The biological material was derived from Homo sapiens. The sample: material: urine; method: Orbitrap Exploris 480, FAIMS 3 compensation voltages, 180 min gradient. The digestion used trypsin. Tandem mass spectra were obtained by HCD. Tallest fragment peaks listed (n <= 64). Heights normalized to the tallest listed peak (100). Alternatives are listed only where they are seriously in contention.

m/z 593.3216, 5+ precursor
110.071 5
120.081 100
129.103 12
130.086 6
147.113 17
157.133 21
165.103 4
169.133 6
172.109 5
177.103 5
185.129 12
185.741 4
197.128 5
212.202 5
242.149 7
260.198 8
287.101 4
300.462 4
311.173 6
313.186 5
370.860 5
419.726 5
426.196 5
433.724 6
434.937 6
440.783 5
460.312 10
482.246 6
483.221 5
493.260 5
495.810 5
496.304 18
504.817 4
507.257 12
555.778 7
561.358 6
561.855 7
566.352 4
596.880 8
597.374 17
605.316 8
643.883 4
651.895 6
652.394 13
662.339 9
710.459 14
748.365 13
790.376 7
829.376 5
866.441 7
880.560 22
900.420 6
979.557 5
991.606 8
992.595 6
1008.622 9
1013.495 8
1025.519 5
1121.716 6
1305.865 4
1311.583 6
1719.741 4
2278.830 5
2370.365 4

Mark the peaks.
147.113 -> y1 +K | 260.198 -> y2 +L | 460.312 -> y4 +SI | 597.374 -> y5 +H | 710.459 -> y6 +I | 880.560 -> y8 +GI | 440.783 -> y8 2+ | 1008.622 -> y9 +Q | 504.817 -> y9 2+ | 1121.716 -> y10 +L | 561.358 -> y10 2+ | 596.880 -> y11 2+ +A | 185.129 -> b2 +IA | 866.441 -> b8 | 433.724 -> b8 2+ | 1013.495 -> b9 +F | 507.257 -> b9 2+ | 555.778 -> b10 2+ +P | 370.860 -> b10 3+ | 605.316 -> b11 2+ +V | 662.339 -> b12 2+ +N | 748.365 -> b14 2+ +DG | 129.103 -> y1-H2O | 130.086 -> y1-NH3 | 991.606 -> y9-NH3 | 495.810 -> y9-H2O 2+ | 496.304 -> y9-NH3 2+ | 651.895 -> y12-H2O 2+ | 652.394 -> y12-NH3 2+ | 157.133 -> a2 | 169.133 -> PV-CO internal | 197.128 -> PV internal | 242.149 -> LQ internal | 287.101 -> NDG internal | 311.173 -> PVN internal | 313.186 -> QAL internal | 426.196 -> PVND internal | 483.221 -> PVNDG internal | 110.071 -> imm. H | 120.081 -> imm. F | 561.855 -> y10 2+ isotope

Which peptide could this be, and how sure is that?
* IADSKDHVFPVNDGFQALQGIIHSILK (99%)

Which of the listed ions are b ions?
b2, b8, b9, b10, b11, b12 and b14.

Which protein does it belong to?
Anthrax toxin receptor 1 (ANTXR1, Q9H6X2), residues 191 to 217.

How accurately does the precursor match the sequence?
By calculation the m/z is 593.3215, which means an error of +0.1 ppm.